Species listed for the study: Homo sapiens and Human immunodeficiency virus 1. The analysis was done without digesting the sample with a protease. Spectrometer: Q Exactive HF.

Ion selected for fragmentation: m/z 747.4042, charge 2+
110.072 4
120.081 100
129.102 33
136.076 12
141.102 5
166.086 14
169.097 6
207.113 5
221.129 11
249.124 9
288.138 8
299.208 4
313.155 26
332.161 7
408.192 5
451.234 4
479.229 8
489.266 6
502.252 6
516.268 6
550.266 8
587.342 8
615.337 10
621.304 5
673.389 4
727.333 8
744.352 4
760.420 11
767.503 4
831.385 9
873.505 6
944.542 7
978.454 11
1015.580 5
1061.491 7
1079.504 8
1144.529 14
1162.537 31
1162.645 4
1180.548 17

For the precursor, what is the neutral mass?
Applying (m/z − 1.00728) × 2 yields 1492.794 Da.

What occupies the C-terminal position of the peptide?
That is aspartate (D).

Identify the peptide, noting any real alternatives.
{"APYFAAISALKVGAD": "near certain"}

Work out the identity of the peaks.
120.08 F immonium
136.08 Y immonium
760.42 y8
550.27 b5
479.23 b4
332.16 b3
944.54 y10
169.10 b2
489.27 y5
873.51 y9
621.30 b6
408.19 internal PYF
141.10 a2
1015.58 y11
1162.65 y12
451.23 a4
673.39 y7

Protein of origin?
ATP-dependent (S)-NAD(P)H-hydrate dehydratase (NAXD, Q8IW45, Homo sapiens), residues 88 to 102.